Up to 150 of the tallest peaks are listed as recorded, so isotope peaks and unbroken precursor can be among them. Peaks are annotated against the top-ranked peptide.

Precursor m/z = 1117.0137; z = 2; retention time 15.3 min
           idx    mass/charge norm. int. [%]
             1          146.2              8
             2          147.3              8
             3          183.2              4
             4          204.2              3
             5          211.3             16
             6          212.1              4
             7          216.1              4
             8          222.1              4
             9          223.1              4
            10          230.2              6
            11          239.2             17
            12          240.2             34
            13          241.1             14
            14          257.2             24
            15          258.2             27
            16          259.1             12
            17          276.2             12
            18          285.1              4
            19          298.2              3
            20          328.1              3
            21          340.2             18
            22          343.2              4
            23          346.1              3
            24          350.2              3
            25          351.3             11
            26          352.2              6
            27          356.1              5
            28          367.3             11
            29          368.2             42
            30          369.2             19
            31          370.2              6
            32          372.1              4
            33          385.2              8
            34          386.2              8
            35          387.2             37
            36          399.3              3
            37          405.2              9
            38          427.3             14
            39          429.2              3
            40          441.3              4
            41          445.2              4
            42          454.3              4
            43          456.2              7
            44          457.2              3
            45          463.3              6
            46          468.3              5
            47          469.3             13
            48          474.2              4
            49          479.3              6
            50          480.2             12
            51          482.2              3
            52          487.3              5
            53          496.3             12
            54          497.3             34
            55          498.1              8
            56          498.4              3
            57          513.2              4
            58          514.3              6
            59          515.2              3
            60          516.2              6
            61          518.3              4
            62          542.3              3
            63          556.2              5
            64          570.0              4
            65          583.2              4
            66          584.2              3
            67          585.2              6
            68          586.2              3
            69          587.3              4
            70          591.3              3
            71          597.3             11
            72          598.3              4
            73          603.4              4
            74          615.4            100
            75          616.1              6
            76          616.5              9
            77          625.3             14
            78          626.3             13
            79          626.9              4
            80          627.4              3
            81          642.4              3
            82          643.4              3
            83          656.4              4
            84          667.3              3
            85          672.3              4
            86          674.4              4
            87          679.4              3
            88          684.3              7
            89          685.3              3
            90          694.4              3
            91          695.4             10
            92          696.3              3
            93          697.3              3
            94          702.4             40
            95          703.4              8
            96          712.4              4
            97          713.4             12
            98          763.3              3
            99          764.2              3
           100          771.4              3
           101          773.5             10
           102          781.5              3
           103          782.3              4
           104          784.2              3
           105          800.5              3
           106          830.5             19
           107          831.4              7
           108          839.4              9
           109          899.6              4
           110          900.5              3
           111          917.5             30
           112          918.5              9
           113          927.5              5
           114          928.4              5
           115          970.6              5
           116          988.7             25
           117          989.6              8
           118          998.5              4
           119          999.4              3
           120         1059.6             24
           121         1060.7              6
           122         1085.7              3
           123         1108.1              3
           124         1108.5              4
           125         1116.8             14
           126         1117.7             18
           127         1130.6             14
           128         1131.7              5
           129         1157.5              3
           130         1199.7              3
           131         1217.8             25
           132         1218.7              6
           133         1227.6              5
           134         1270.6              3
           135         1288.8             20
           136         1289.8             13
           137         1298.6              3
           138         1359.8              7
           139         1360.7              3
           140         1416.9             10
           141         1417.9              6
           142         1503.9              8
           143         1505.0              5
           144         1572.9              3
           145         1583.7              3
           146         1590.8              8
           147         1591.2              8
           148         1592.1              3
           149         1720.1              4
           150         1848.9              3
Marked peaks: 276.2 -> y2 +EK | 405.2 -> y3 +E | 518.3 -> y4 +L | 615.4 -> y5 +P | 702.4 -> y6 +S | 773.5 -> y7 +A | 830.5 -> y8 +G | 917.5 -> y9 +S | 988.7 -> y10 +A | 1059.6 -> y11 +A | 1130.6 -> y12 +A | 1217.8 -> y13 +S | 1288.8 -> y14 +A | 1359.8 -> y15 +A | 1416.9 -> y16 +G | 1503.9 -> y17 +S | 1590.8 -> y18 +S | 1848.9 -> y20 +EE | 257.2 -> b2 +QQ | 385.2 -> b3 +Q | 514.3 -> b4 +E | 258.2 -> y2-H2O | 387.2 -> y3-H2O | 597.3 -> y5-H2O | 899.6 -> y9-H2O | 970.6 -> y10-H2O | 1199.7 -> y13-H2O | 1270.6 -> y14-H2O | 1572.9 -> y18-H2O | 239.2 -> b2-H2O | 240.2 -> b2-NH3 | 367.3 -> b3-H2O | 368.2 -> b3-NH3 | 496.3 -> b4-H2O | 497.3 -> b4-NH3 | 625.3 -> b5-H2O | 712.4 -> b6-H2O | 713.4 -> b6-NH3 | 800.5 -> b7-NH3 | 927.5 -> b9-H2O | 928.4 -> b9-NH3 | 998.5 -> b10-H2O | 1157.5 -> b12-NH3 | 1227.6 -> b13-H2O | 1298.6 -> b14-H2O | 498.1 -> b4-NH3 isotope | 703.4 -> y6 isotope | 831.4 -> y8 isotope | 918.5 -> y9 isotope | 989.6 -> y10 isotope | 1060.7 -> y11 isotope | 1131.7 -> y12 isotope | 1218.7 -> y13 isotope | 1289.8 -> y14 isotope | 1360.7 -> y15 isotope | 1417.9 -> y16 isotope | 1505.0 -> y17 isotope
ID: QQQEESSGAASAAASGASPLEEK (prob. 99%)
Modifications: none | Elemental formula: C89H145N27O40 | Cleavages seen: 20 of 22 | From protein: Fibrous sheath CABYR-binding protein-like (LOC113218723, A0A7M7L314) | Protein positions: 242-264 | Order not shown by the fragments: E22-K23

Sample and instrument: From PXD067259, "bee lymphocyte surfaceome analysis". Source species: Apis mellifera. Experimental condition: material: hemocytes; extract: cell-surface tryptic shaving peptides. The sample was digested using trypsin. MS/MS on Orbitrap Exploris 240, fragmentation by HCD. Expect fragment mass errors of up to 0.5 m/z.